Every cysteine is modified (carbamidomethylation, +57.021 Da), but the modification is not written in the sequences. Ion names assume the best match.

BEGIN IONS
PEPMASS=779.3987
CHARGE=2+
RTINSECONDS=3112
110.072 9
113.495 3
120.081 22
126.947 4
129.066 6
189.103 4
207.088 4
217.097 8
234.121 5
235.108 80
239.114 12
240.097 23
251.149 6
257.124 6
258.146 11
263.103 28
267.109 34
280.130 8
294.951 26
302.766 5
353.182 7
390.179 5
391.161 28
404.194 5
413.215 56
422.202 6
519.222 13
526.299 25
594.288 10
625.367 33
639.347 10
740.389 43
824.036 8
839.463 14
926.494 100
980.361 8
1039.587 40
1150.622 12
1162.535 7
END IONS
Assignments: 413.215 y3 +HEK | 526.299 y4 +L | 625.367 y5 +V | 740.389 y6 +D | 839.463 y7 +V | 926.494 y8 +S | 1039.587 y9 +L | 263.103 b2 +N[Deamidated]F | 391.161 b3 +Q | 519.222 b4 +Q | 258.146 y2-H2O | 1150.622 y10-NH3 | 639.347 y11-H2O^2 | 235.108 a2 | 239.114 HE-CO internal | 251.149 LH internal | 257.124 QQ internal | 267.109 HE internal | 404.194 FQQ internal | 110.072 imm H | 120.081 imm F
Putative peptide: N[Deamidated]FQQLSVDVLHEK, 99%
Formula: C69H108N18O23; Theoretical neutral mass: 1556.7835 Da; Precursor error: -0.4 ppm; Intensity explained: 80%; Cleavages seen: 9 of 12; From protein: Serine/threonine-protein kinase Nek11 (NEK11, Q8NG66); Taxon: Homo sapiens; Order taken from the database: N1-F2, H11-K13

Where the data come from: Sample from Homo sapiens. The digesting enzyme was trypsin. Tandem mass spectra were obtained by HCD.